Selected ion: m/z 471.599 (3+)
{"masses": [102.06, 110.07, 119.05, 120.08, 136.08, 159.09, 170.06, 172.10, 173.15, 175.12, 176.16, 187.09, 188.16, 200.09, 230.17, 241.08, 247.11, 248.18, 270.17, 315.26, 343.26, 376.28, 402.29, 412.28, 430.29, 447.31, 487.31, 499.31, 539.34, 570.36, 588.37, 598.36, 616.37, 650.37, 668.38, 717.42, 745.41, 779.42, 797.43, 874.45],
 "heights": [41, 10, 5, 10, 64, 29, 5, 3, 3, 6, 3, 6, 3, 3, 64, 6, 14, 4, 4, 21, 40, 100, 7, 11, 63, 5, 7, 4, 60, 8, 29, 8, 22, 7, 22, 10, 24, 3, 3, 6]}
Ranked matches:
1. [+229.1629]-ISWEEYK[+229.1629]: secure
Modifications: a TMT 6/10/11-plex tag on the N-terminus and a TMT 6/10/11-plex tag on K7 | Molecular formula: C61[13C]8H103N11[15N]2O18 | Bond coverage: 6 of 6 | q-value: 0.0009 | From protein: Reticulocalbin-1 (RCN1, Q15293) | Neutral mass: 1411.775 Da
Ion assignments: 376.28: y1 | 539.34: y2 | 270.17: y2(2+) | 668.38: y3 | 797.43: y4 | 343.26: b1 | 430.29: b2 | 616.37: b3 | 745.41: b4 | 874.45: b5 | 650.37: y3-H2O | 779.42: y4-H2O | 412.28: b2-H2O | 598.36: b3-H2O | 315.26: a1 | 402.29: a2 | 588.37: a3 | 717.42: a4 | 102.06: immonium E | 136.08: immonium Y | 159.09: immonium W | 230.17: cleaved tag

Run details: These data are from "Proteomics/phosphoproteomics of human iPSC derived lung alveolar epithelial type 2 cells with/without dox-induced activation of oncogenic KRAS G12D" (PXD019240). The sample is from Homo sapiens. The sample: strain: iPSC line with NKX2-1 GFP and SFTPC tdTomato reporters; material: iPSC-derived alveolar epithelial type 2 cells; genotype: doxycycline-inducible KRAS G12D in AAVS1; extract: whole proteome; tmt mix: doxycycline vs vehicle. The peptides result from digestion with trypsin. The mass spectrometer used for acquisition was Q Exactive HF-X. Multiply charged fragments may be listed at their singly charged m/z, since the data were charge-deconvoluted.